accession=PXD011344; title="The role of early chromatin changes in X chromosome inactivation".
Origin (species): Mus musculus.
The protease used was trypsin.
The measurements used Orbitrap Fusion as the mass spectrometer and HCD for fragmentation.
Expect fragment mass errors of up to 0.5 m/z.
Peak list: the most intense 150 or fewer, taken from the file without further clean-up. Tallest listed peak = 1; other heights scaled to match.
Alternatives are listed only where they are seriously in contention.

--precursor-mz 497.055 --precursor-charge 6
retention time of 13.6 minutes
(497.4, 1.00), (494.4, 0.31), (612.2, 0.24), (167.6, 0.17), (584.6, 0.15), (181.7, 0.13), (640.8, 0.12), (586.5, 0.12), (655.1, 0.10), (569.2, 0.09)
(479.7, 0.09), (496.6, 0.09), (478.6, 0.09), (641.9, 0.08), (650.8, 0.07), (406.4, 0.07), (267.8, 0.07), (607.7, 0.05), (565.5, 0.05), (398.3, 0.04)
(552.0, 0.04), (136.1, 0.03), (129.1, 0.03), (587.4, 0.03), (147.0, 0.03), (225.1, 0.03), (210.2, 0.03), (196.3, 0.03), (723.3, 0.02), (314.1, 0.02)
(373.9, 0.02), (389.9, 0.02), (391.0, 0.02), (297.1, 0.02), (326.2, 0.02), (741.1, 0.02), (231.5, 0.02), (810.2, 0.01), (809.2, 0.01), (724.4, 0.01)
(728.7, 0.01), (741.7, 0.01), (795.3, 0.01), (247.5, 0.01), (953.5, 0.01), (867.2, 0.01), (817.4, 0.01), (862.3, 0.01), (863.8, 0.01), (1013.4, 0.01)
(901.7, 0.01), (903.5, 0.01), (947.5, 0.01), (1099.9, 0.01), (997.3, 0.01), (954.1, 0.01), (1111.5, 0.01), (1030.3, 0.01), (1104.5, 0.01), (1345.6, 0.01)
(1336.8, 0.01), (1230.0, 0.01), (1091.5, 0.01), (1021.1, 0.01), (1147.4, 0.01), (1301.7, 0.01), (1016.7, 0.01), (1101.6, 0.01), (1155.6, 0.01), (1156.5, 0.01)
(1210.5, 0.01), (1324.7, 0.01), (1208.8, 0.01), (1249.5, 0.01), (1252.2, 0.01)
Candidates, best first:
1. HSHGDGGNRHGDGGRHGDGYRYPESGSR	fairly high
Mods: none
Molecular formula: C119H173N49O43
Monoisotopic mass: 2976.2857 Da
Bonds covered: 9 of 27
Protein's organism: Mus musculus
Measured neutral mass: 2976.286 Da
Order taken from the database: H1-S2, G6-D12, G14-D18, G19-R21, Y22-E24, S25-R28
Peak identities: 136.1 is imm Y, 181.7 is b3^2, 210.2 is b4^2, 225.1 is b2, 267.8 is b5^2, 398.3 is y7^2, 406.4 is y4, 494.4 is parent-18^6, 565.5 is y15^3, 584.6 is y16^3, 586.5 is y10^2, 795.3 is y7